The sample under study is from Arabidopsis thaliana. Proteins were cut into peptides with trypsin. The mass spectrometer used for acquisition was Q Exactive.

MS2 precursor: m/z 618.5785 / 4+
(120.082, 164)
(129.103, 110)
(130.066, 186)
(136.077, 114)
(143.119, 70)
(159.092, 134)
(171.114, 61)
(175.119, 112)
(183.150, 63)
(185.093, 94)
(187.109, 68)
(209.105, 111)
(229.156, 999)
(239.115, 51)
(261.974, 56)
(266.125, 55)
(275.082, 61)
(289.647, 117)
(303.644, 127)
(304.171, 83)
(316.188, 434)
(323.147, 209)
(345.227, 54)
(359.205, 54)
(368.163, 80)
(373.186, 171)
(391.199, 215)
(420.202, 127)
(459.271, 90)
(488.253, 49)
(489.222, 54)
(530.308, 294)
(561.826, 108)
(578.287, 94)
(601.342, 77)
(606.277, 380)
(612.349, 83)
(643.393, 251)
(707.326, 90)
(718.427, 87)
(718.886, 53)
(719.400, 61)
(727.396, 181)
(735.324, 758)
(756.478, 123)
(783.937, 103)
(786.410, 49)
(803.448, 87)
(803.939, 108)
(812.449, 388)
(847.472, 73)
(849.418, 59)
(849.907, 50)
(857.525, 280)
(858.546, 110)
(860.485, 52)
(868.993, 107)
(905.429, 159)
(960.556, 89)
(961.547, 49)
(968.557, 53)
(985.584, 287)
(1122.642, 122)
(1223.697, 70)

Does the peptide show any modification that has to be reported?
No modifications to list.

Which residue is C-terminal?
Arginine, written R.

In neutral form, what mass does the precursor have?
Using (m/z − 1.00728) × 4, the mass is 2470.285 Da.

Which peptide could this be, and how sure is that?
HAGGPWELGLTETHQTLIANGLR [0.99]

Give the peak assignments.
* 143.119 = internal LG-CO
* 159.092 = immonium W
* 171.114 = internal LG
* 175.119 = y1
* 209.105 = b2
* 239.115 = internal TH
* 266.125 = b3
* 303.644 = b6²⁺
* 323.147 = b4
* 345.227 = y3
* 368.163 = b7²⁺
* 420.202 = b5
* 459.271 = y4
* 530.308 = y5
* 561.826 = y10²⁺
* 578.287 = a6
* 606.277 = b6
* 612.349 = y11²⁺
* 643.393 = y6
* 707.326 = a7
* 718.886 = y13-NH3²⁺
* 727.396 = y13²⁺
* 735.324 = b7
* 756.478 = y7
* 783.937 = y14²⁺
* 803.448 = y15-H2O²⁺
* 803.939 = y15-NH3²⁺
* 812.449 = y15²⁺
* 849.418 = b16-H2O²⁺
* 849.907 = b16-NH3²⁺
* 857.525 = y8
* 860.485 = y16-NH3²⁺
* 868.993 = y16²⁺
* 905.429 = b9
* 968.557 = y9-NH3
* 985.584 = y9
* 1122.642 = y10
* 1223.697 = y11

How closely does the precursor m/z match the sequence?
The calculated value is m/z 618.5752, and the resulting error is +5.3 ppm.